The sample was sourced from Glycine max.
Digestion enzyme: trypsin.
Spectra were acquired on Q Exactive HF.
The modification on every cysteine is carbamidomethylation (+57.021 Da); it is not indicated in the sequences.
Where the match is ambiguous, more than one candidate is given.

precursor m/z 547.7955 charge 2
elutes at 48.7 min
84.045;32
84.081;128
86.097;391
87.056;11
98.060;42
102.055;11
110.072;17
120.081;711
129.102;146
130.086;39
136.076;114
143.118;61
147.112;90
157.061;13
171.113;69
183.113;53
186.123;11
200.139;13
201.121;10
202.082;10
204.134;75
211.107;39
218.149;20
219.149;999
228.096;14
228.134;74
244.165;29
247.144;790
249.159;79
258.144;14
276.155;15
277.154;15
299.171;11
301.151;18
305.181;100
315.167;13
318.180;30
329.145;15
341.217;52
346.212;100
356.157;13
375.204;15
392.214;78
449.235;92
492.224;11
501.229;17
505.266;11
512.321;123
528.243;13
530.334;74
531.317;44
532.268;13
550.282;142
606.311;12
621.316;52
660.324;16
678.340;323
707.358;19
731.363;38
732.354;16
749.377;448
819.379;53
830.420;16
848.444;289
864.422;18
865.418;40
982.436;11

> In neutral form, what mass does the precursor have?
First m/z − 1.00728, then × 2: 1093.576 Da.

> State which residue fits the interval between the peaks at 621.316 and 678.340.
Measured gap 57.024 versus residue mass 57.021: a match to glycine (G).

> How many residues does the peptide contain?
12 residues long.

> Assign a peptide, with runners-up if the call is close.
VFVAGATGSTGK
Assignment confidence: high, 99%

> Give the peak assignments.
y_1 at 147.11, y_2 at 204.13, y_3 at 305.18, y_4 at 392.21, y_5 at 449.24, y_6 at 550.28, y_7 at 621.32, y_8 at 678.34, y_9 at 749.38, y_10 at 848.44, b_2 at 247.14, b_3 at 346.21, y_1-H2O at 129.10, y_1-NH3 at 130.09, y_2-H2O at 186.12, y_6-H2O at 532.27, y_8-H2O at 660.32, y_9-H2O at 731.36, y_9-NH3 at 732.35, a_2 at 219.15, int. VA-CO at 143.12, int. VA at 171.11, int. VAG at 228.13, int. VAGA at 299.17, int. AGAT at 301.15, int. FVA at 318.18, int. FVAG at 375.20, imm. K-NH3 at 84.08, imm. F at 120.08

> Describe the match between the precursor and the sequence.
-0.3 ppm, based on a calculated m/z of 547.7957.